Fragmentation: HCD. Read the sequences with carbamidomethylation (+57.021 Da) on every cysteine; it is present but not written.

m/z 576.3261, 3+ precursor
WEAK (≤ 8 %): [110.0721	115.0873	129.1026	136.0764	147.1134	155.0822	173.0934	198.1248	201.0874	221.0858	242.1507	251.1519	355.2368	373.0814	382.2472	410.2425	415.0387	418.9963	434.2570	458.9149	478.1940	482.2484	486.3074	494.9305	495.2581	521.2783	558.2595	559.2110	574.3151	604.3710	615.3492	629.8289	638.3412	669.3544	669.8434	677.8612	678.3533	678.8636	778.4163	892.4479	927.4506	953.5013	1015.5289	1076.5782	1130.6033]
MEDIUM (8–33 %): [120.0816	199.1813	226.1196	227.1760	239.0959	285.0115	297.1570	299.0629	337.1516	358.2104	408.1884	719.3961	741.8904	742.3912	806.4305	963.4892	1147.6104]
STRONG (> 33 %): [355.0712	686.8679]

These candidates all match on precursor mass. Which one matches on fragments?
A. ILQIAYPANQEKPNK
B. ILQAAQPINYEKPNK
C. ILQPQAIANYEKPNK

The answer is C. Matched b and y fragment ions: 7 for A, 9 for B and 15 for C.

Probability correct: 0.99
Interpreted peaks:
y1: 147.1134
y3: 358.2104
y4: 486.3074
y5: 615.3492
y6: 778.4163
y7: 892.4479
y8: 963.4892
y8++: 482.2484
y9: 1076.5782
y10: 1147.6104
y10++: 574.3151
y11++: 638.3412
y12++: 686.8679
b2: 227.1760
b3: 355.2368
y1-H2O: 129.1026
y10-NH3: 1130.6033
y11-NH3++: 629.8289
y12-H2O++: 677.8612
y12-NH3++: 678.3533
y13-H2O++: 741.8904
y13-NH3++: 742.3912
a2: 199.1813
int. QP-CO: 198.1248
int. QP: 226.1196
int. LQ: 242.1507
int. PQA: 297.1570
int. PQAI: 410.2425
int. ANYE: 478.1940
immonium Y: 136.0764